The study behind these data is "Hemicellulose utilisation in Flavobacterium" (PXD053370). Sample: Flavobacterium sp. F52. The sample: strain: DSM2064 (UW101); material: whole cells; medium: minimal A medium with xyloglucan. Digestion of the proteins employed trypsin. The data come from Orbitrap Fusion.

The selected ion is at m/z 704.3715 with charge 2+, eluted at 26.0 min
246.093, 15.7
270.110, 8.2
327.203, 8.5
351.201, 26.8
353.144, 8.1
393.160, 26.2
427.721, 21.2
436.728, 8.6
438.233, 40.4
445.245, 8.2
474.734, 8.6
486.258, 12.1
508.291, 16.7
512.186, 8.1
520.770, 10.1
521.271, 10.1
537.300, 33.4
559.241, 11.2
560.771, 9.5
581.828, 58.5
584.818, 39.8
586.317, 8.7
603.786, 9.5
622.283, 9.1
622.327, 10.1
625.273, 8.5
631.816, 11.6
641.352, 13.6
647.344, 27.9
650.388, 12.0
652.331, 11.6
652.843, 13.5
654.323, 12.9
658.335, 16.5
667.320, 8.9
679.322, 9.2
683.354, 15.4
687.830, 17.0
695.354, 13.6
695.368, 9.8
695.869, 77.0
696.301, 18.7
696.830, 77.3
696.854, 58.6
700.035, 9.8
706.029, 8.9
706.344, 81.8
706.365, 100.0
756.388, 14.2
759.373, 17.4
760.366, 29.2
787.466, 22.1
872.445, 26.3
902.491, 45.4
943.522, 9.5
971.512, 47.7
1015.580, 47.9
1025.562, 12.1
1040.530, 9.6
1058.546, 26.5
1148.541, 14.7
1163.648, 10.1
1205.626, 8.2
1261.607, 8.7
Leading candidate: NMFLDKEGNVIK
Conf.: high, 90%
Close rivals: none in contention
Mods: none | Formula: C62H102N16O19S | Monoisotopic mass: 1406.7228 Da | Precursor mass error: +4.0 ppm | Measured neutral mass: 1406.728 Da | Residues whose order the peaks leave open: K6-V10
Ions assigned: y10^2 (581.83), y9 (1015.58), y8 (902.49), y11^2 (647.34), b3 (393.16), y7 (787.47), y9^2 (508.29), b2 (246.09), b10 (1148.54), y6-H2O (641.35), LDKE internal (486.26), precursor-H2O^2 (695.37), b11 (1261.61), NVI internal (327.20)
Looks chimeric with: REGTDVTIVSFGK (2+, m/z 704.87): y3 (351.20), y4 (438.23), y5 (537.30), y6 (650.39), b8 (872.45), b9 (971.51), b10 (1058.55)